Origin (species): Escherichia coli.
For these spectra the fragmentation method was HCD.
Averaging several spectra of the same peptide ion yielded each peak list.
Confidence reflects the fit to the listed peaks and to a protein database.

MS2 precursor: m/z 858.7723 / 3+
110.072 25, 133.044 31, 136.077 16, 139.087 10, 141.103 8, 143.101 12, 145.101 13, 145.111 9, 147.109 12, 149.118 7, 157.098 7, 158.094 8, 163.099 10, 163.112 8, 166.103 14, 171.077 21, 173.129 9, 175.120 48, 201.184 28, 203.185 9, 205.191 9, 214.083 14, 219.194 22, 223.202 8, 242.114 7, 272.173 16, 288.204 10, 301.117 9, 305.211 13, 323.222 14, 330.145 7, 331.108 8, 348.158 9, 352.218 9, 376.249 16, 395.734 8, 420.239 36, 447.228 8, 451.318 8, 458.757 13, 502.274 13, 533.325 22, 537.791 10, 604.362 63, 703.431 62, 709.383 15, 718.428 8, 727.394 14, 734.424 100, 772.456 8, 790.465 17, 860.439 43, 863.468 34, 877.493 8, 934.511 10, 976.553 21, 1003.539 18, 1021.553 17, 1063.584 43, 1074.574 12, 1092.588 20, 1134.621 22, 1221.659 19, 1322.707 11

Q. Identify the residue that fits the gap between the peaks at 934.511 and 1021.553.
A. A difference of 87.042 is observed; it matches serine (S), residue mass 87.032.

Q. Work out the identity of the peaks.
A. 175.120 [y1] | 288.204 [y2] | 734.424 [y6] | 863.468 [y7] | 976.553 [y8] | 1063.584 [y9] | 1134.621 [y10] | 1221.659 [y11] | 1322.707 [y12] | 420.239 [b1] | 533.325 [b2] | 604.362 [b3] | 703.431 [b4] | 790.465 [b5] | 877.493 [b6] | 934.511 [b7] | 1021.553 [b8] | 1092.588 [b9] | 158.094 [y1-NH3] | 772.456 [b5-H2O] | 1003.539 [b8-H2O] | 1074.574 [b9-H2O] | 330.145 [int. PSY-H2O] | 348.158 [int. PSY] | 447.228 [int. PSYV] | 133.044 [imm. C(cam)] | 136.077 [imm. Y] | 305.211 [whole tag]

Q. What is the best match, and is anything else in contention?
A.
* [iTRAQ8plex]-DLAVSSGSAC[Carbamidomethyl]TSASLEPSYVLR, probability 0.99